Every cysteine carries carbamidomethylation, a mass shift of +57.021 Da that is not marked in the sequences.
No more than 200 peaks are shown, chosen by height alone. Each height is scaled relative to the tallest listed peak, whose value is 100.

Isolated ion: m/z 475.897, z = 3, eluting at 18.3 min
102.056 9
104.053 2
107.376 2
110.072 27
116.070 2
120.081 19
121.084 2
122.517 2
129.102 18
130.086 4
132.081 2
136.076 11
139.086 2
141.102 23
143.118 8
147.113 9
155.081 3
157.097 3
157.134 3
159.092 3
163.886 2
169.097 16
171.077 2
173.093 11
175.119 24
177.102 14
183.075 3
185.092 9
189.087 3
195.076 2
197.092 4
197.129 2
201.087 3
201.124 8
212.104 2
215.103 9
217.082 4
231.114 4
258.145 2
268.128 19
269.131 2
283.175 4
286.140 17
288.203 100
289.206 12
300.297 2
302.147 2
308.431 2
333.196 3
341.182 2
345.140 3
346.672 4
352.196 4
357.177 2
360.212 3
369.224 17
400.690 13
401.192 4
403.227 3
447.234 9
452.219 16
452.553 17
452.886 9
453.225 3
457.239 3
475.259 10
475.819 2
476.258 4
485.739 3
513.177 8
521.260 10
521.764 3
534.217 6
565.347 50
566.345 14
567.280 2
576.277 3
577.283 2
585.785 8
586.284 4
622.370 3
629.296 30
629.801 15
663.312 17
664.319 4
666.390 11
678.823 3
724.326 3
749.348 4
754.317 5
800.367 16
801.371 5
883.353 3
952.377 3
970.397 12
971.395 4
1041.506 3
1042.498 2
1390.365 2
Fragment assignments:
175.12  y1
288.20  y2
403.23  y3
663.31  y5
800.37  y6
400.69  y6²⁺
457.24  y7²⁺
485.74  y8²⁺
1041.51  y9
521.26  y9²⁺
585.79  y10²⁺
629.30  y11²⁺
452.22  y12³⁺
169.10  b2
141.10  a2
157.10  internal PS-CO
173.09  internal EA-CO
183.08  internal EA-H2O
185.09  internal PS
189.09  internal SE-CO
201.09  internal EA
217.08  internal SE
345.14  internal SEAG
513.18  internal HEMD
102.06  imm. E
104.05  imm. M
110.07  imm. H
289.21  y2 13C
401.19  y6²⁺ 13C
452.55  y12³⁺ 13C
452.89  y12³⁺ 13C2
453.23  y12³⁺ 13C3
521.76  y9²⁺ 13C
586.28  y10²⁺ 13C
629.80  y11²⁺ 13C
664.32  y5 13C
801.37  y6 13C
Suggested sequence: APSEAGLHEMDIR (firm)
PTMs: none
Molecular formula: C59H96N18O21S
Intensity explained: 54%
Taxon: Homo sapiens
Precursor neutral mass: 1424.669 Da

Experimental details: The sample was prepared from Homo sapiens. Conditions of this sample: run type: fraction series; strain: MHCC97H; material: cells; health: hepatocellular carcinoma; method: Q Exactive, data-dependent LC-MS/MS; fraction: fraction 21. Fragmentation method: HCD.